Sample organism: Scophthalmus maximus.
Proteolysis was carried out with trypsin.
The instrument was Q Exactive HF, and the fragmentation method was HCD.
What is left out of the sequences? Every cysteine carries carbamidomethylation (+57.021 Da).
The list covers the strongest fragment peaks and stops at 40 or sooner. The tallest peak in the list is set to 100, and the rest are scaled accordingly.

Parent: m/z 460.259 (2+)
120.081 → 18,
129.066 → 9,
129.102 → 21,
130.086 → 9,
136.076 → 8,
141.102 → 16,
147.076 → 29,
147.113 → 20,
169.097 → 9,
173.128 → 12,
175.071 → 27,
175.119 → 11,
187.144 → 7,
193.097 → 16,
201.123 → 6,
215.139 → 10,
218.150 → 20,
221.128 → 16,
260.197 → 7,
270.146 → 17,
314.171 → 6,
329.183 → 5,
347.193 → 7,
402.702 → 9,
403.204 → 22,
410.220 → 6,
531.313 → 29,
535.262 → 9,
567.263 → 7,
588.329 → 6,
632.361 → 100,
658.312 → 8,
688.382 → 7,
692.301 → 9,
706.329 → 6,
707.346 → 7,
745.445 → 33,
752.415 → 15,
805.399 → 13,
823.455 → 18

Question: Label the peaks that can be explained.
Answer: 147.113 (y1), 218.150 (y2), 347.193 (y3), 531.313 (y5), 632.361 (y6), 745.445 (y7), 175.071 (b2), 129.102 (y1-H2O), 130.086 (y1-NH3), 201.123 (y2-NH3), 329.183 (y3-H2O), 270.146 (b3-H2O), 147.076 (a2), 187.144 (internal-IT-CO), 215.139 (internal-IT), 314.171 (internal-ALE)

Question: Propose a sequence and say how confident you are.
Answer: SSITALEAK
Posterior probability: 0.99

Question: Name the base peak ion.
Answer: m/z 632.361 corresponds to y6, i.e. the last 6 residues (TALEAK), charge 1+.

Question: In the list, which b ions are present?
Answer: b2.

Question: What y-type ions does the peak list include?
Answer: y1, y2, y3, y5, y6 and y7.